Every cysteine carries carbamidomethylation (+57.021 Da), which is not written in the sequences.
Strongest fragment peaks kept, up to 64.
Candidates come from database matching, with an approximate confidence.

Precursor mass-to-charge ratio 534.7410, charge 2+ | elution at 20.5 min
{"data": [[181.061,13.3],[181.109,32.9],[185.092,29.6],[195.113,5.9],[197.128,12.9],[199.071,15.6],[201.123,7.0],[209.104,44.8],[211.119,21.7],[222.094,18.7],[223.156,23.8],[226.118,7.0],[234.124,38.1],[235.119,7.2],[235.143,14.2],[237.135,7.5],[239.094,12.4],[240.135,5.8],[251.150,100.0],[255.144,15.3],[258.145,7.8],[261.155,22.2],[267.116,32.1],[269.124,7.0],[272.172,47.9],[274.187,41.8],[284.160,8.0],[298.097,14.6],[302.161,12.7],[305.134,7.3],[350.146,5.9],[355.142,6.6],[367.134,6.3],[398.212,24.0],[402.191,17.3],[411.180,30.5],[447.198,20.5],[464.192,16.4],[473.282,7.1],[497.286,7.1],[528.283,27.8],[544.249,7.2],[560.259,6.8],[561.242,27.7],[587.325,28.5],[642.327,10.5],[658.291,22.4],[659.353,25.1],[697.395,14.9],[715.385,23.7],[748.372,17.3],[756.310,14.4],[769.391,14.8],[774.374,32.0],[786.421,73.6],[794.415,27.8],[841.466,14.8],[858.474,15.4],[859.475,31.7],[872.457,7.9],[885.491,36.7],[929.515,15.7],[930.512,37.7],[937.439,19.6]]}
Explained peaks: 659.35 y5, 774.37 y6, 937.44 y7, 642.33 y5-NH3, 267.12 a2
Top hit: MYDQQVER (confidence 90%)
Chemical formula: C44H69N13O16S | Precursor mass error: -2.9 ppm | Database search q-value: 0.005 | Protein match: Uncharacterized protein (LMXM_08_29_1030, E9ALW9) | Protein's organism: Leishmania mexicana | Order taken from the database: Q4-R8
Probable second peptide in the scan: SPVAQNGAGLR/2 at m/z 535.29, with 185.09 b2, 284.16 b3, 473.28 y5, 587.33 y6, 715.39 y7, 786.42 y8, 885.49 y9

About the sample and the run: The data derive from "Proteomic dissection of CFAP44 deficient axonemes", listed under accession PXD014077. The sample material stems from Leishmania mexicana MHOM/GT/2001/U1103. Conditions of this sample: strain: MHOM/GT/2001/U1103 Cas9 T7; material: flagellar skeletons (axonemes) of promastigotes; genotype: parental (Cas9 T7); extract: detergent- and salt-insoluble flagellar skeleton fraction. The sample was digested using trypsin. Acquired on Q Exactive with HCD.